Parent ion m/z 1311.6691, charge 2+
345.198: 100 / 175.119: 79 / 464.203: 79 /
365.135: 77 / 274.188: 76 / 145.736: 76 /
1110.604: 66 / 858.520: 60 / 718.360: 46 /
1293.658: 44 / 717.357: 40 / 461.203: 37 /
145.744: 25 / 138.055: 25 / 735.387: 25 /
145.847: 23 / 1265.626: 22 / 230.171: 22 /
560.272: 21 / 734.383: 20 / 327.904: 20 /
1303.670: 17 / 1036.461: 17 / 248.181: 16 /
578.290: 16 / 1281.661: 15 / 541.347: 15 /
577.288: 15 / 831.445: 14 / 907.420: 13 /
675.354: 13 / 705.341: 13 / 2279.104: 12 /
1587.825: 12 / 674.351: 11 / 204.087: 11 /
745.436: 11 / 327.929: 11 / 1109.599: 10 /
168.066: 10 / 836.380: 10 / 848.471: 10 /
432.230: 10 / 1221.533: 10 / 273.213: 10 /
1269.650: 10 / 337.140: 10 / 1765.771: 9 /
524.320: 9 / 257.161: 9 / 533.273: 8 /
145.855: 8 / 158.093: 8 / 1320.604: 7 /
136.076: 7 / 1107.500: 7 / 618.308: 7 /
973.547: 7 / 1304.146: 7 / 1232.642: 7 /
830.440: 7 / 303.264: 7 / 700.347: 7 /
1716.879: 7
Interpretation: [+229.1629]-NSWSMAEANVAC[+57.0215]VDLGFPLGVR, probability 0.90
Modifications: a TMT 6/10/11-plex tag on the N-terminus and carbamidomethylation on C12 | Error: +11.6 ppm | Source protein: Complement factor I (Cfi, Q61129) | Species: Mus musculus | Residues the ladder does not order: S2-A6, A8-A11, C12-V13, G16-F17, P18-G20
Assigned peaks:
158.093  y1-NH3
175.119  y1
230.171  tag ion
257.161  y2-NH3
274.188  y2
524.320  y5-NH3
541.347  y5
745.436  y7
858.520  y8
973.547  y9
1232.642  y11
1587.825  y15
1716.879  y16
2279.104  y21

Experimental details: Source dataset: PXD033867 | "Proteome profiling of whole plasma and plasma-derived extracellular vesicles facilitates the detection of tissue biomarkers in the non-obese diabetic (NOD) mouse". This sample is of Mus musculus origin. Plasma from pre-diabetic NOD mice (a type 1 diabetes model) was profiled as whole depleted plasma and as plasma-derived extracellular vesicle fractions. The aim was to test whether parallel analysis increases proteome depth and helps find tissue-enriched proteins. Conditions of this sample: strain: NOD; fraction: HiRIEF fraction 02. Digestion: trypsin. The instrument was Q Exactive HF, and the fragmentation method was HCD.